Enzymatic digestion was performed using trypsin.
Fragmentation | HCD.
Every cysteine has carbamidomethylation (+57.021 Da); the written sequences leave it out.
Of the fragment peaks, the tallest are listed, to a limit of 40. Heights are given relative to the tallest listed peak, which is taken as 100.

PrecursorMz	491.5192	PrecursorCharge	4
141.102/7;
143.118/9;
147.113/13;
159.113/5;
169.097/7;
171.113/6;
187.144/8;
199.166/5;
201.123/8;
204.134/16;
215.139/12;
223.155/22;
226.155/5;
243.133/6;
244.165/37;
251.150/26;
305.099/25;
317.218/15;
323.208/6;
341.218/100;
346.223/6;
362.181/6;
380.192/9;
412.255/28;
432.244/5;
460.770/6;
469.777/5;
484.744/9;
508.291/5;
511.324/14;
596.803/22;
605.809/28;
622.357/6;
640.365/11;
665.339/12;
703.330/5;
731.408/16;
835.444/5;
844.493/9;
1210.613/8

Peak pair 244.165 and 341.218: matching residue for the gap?
That is a gap of 97.053, so it matches proline (P) (residue mass 97.053).

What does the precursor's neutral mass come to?
The m/z less the proton mass (1.00728), all multiplied by 4, is 1962.048 Da.

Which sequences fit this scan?
1. ELHKPFTIEDIEVAPPK, probability 99%

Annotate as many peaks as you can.
int AP-CO 141.10
y1 147.11
int AP 169.10
y3^2+ 171.11
a2 215.14
int LH-CO 223.16
y2-H2O 226.16
b2 243.13
y2 244.17
int LH 251.15
y3-H2O 323.21
y3 341.22
b3-H2O 362.18
b3 380.19
y4 412.26
b4 508.29
y5 511.32
b10-H2O^2+ 596.80
b10^2+ 605.81
y6-H2O 622.36
y6 640.37
int PFTIED 703.33
b7-H2O 835.44
b10 1210.61